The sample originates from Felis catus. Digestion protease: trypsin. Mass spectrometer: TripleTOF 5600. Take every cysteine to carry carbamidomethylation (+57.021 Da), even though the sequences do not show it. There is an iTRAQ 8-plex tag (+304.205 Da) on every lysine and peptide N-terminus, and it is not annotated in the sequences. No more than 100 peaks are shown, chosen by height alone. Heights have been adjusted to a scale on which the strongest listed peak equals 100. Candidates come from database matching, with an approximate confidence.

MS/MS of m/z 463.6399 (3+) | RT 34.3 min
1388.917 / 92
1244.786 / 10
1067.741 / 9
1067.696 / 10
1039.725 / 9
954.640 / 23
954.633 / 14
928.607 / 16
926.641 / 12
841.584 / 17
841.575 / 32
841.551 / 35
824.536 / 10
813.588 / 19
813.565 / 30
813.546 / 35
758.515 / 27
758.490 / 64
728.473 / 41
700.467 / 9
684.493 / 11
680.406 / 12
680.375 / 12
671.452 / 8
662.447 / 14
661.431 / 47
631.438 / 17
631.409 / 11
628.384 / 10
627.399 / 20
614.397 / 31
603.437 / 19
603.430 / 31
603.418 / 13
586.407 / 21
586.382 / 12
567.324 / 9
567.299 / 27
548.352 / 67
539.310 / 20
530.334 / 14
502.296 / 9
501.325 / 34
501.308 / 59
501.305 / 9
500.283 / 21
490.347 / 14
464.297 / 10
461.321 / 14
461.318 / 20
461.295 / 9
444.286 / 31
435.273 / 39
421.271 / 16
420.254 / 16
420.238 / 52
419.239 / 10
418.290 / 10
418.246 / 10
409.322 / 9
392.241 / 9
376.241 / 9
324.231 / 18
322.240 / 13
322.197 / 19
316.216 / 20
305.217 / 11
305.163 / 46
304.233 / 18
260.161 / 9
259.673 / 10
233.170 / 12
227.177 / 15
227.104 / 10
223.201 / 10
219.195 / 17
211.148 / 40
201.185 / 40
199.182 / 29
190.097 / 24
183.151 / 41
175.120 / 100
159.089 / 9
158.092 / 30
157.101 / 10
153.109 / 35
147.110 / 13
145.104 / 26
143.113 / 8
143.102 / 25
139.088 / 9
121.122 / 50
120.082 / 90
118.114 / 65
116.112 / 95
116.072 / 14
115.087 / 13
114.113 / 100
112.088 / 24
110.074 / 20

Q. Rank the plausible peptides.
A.
  RGLPLLIFR (almost certain)

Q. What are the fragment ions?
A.
- 112.088: immonium R-17
- 114.113: reporter ion
- 116.112: reporter ion
- 118.114: reporter ion
- 121.122: reporter ion
- 158.092: y1-17
- 175.120: y1
- 259.673: b2^2
- 305.163: y2-17
- 316.216: b3^2
- 324.231: internal LPL
- 418.246: y3-17
- 435.273: y3
- 461.318: b1
- 490.347: a2
- 501.308: b2-17
- 548.352: y4
- 603.430: a3
- 614.397: b3-17
- 631.409: b3
- 661.431: y5
- 728.473: b4
- 758.490: y6
- 813.565: a5
- 824.536: b5-17
- 841.551: b5
- 928.607: y8
- 954.640: b6
- 1039.725: a7
- 1067.741: b7
- 1388.917: precursor

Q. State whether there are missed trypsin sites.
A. Count: 1. Location: after R1.